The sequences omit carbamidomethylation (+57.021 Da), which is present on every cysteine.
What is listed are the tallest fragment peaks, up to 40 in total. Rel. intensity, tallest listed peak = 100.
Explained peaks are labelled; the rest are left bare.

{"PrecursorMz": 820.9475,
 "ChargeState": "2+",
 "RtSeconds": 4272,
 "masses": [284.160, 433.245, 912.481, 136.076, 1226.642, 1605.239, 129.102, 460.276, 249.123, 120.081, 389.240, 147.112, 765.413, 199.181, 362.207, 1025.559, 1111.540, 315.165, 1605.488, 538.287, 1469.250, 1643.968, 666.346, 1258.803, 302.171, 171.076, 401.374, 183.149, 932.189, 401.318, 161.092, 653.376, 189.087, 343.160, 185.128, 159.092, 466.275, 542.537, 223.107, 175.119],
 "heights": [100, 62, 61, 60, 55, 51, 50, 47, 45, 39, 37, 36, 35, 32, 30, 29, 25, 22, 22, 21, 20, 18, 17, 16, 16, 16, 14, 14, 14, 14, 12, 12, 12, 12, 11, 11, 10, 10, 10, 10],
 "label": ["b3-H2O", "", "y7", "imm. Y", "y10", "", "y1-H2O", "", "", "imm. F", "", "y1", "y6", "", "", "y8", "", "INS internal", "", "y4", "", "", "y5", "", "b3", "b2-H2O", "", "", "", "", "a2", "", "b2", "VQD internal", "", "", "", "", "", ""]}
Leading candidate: STLINSLFVQDLYK
P(correct): 99%
Mods: none
Molecular formula: C76H121N17O23
Bond coverage: 9 of 13
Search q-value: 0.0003
Observed mass: 1639.880 Da
Residues the ladder does not order: S1-T2, N5-S6, D11-Y13

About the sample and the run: Taxon: Schistosoma mansoni. Recorded for this sample: material: esophageal fragment; time: adult, 45 days after mouse infection. Enzyme: trypsin.